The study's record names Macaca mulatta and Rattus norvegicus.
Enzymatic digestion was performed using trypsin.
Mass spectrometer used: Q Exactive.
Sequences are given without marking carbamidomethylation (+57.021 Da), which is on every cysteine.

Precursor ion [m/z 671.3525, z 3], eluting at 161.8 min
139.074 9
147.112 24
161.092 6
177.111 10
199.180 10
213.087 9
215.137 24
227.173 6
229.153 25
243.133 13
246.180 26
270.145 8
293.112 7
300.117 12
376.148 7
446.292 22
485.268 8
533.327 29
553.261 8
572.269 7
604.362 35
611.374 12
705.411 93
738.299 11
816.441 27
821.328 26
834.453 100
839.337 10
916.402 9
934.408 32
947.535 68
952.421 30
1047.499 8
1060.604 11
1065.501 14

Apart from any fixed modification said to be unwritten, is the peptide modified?
No, nothing to report.

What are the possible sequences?
TSEQYETLLIETASSLVK (0.99)

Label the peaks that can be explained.
y1	147.112
a2	161.092
int. LL-CO	199.180
y4-NH3^2	215.137
int. LL	227.173
y2-NH3	229.153
int. IE	243.133
y2	246.180
int. YE	293.112
b3-H2O	300.117
y4	446.292
y5	533.327
y6	604.362
y7	705.411
y8-H2O	816.441
b7-H2O	821.328
y8	834.453
b7	839.337
b8-H2O	934.408
y9	947.535
b8	952.421
b9-H2O	1047.499
b9	1065.501